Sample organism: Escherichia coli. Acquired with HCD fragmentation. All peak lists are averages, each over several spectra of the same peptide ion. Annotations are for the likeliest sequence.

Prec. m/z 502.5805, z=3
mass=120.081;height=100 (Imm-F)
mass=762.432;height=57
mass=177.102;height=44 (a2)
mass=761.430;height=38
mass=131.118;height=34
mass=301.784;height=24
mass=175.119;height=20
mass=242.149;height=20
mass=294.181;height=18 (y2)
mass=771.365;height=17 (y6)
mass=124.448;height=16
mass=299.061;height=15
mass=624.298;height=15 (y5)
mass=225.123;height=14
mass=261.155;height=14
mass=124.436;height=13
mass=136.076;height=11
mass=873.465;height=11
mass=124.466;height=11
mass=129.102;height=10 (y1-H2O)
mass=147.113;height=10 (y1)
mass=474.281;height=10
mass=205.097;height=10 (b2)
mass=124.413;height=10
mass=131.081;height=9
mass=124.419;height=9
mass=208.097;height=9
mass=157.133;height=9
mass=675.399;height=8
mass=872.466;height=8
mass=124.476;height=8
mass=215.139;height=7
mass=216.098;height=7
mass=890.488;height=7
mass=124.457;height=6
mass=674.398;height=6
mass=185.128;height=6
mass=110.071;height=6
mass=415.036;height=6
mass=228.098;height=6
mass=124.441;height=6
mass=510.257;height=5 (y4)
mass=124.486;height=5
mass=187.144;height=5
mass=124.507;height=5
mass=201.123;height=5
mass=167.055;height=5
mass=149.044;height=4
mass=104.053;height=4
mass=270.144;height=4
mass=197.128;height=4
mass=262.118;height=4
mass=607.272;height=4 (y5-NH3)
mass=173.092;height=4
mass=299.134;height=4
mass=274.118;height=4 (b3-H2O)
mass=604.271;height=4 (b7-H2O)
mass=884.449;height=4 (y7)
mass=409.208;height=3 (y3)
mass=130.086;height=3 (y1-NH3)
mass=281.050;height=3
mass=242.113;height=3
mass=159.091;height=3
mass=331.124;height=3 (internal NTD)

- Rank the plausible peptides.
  {"GFSASATLFNTDFK": "secure"}